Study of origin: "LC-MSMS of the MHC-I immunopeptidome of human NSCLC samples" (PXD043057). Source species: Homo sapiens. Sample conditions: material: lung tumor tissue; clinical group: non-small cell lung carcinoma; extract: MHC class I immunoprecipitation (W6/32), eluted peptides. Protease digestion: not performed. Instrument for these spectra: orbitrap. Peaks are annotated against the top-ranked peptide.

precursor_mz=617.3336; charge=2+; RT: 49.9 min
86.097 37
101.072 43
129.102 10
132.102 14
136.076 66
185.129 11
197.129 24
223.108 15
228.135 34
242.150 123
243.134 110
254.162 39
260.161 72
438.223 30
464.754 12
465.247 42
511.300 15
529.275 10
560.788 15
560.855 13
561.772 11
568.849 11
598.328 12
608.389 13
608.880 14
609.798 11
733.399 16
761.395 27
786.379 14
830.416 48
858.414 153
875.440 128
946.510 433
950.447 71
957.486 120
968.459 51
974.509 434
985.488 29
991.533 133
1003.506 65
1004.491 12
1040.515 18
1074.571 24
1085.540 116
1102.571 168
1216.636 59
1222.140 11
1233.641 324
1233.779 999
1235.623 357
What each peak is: 132.102 = y1 | 260.161 = y2 | 254.162 = b2 | 511.300 = b4 | 598.328 = b5 | 761.395 = b6 | 875.440 = b7 | 438.223 = b7^2+ | 974.509 = b8 | 1102.571 = b9 | 242.150 = y2-H2O | 243.134 = y2-NH3 | 858.414 = b7-NH3 | 957.486 = b8-NH3 | 1085.540 = b9-NH3 | 733.399 = a6 | 946.510 = a8 | 1074.571 = a9 | 86.097 = immonium L/I | 101.072 = immonium Q | 136.076 = immonium Y
Peptide call: RPKESYNVQL [secure]
Modified residues: none; Calculated monoisotopic mass: 1232.6513 Da; Mass error: +1.1 ppm; Share of listed intensity explained: 47%; Bond coverage: 7 of 9; Protein match: Nidogen-2 (NID2, Q14112); Position in protein: 210-219; Protein's organism: Homo sapiens; Order not shown by the fragments: R1-P2, K3-E4